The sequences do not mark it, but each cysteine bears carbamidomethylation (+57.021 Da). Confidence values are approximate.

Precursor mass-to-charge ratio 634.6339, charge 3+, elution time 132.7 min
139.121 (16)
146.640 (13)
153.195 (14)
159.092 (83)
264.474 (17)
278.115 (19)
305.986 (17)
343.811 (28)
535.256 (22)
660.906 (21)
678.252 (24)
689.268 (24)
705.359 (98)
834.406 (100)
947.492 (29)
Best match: ENTFYNWLEGLCVEK, probability 0.90
Mods: only the fixed ones; Monoisotopic mass: 1900.8666 Da; Mass error: +7.0 ppm; Intensity explained: 67%; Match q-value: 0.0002; Protein: ERO1-like protein alpha (Ero1a, Q8R180); Position in protein: 226-240; Taxon: Mus musculus
Fragment ions: 535.256: y4; 705.359: y6; 834.406: y7; 947.492: y8; 278.115: internal-YN; 159.092: imm W

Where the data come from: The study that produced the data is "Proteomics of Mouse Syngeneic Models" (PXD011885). The sample material stems from Mus musculus. The sample: strain: EL4; tumor type: T cell lymphoma; extract: membrane-enriched fraction. Digested with trypsin. Fragment spectra were generated by HCD and measured on Q Exactive.